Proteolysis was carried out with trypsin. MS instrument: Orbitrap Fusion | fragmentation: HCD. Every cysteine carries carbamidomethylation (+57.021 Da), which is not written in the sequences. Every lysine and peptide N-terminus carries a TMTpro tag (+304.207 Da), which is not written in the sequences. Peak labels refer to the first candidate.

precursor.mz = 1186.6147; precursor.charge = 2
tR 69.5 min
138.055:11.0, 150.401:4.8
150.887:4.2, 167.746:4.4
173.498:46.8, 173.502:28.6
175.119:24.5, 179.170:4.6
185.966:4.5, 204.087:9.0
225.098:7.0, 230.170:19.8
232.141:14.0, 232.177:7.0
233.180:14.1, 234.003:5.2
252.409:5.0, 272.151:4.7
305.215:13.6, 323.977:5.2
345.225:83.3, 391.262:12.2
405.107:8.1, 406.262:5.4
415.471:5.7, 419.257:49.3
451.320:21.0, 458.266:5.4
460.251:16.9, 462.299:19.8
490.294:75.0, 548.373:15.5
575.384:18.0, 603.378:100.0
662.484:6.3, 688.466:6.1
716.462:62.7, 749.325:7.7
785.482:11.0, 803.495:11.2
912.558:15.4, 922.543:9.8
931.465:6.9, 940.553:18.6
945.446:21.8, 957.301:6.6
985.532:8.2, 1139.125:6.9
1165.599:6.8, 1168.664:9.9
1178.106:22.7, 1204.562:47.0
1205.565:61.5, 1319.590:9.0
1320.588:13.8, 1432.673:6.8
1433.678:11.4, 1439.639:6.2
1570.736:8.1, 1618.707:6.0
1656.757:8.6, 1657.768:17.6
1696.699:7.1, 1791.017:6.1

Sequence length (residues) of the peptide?
19 residues long.

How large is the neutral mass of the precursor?
Computed: 2371.215 Da. Method: (m/z − 1.00728) × 2.

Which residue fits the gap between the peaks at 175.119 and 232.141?
That is a gap of 57.022, so it matches glycine (G) (residue mass 57.021).

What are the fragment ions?
ion	m/z
y1	175.119
SH internal	225.098
y2	232.141
cleaved tag	305.215
y3	345.225
a1	391.262
CED internal	405.107
b1	419.257
y4	460.251
a2	462.299
b2	490.294
a3	575.384
b3	603.378
a4	688.466
b4	716.462
y6	749.325
b5-H2O	785.482
b5	803.495
a6	912.558
b6-H2O	922.543
b6	940.553
y8	945.446
b8	1168.664
precursor-NH3^2+	1178.106
y11	1204.562
y11 13C	1205.565
y12	1319.590
y12 13C	1320.588
y13	1432.673
y13 13C	1433.678
y15	1656.757

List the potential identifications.
NALISHLDGTTPVCEDIGR
Assignment confidence: 0.99

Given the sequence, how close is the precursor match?
Using the theoretical m/z of 1186.6136, one obtains an error of +0.9 ppm.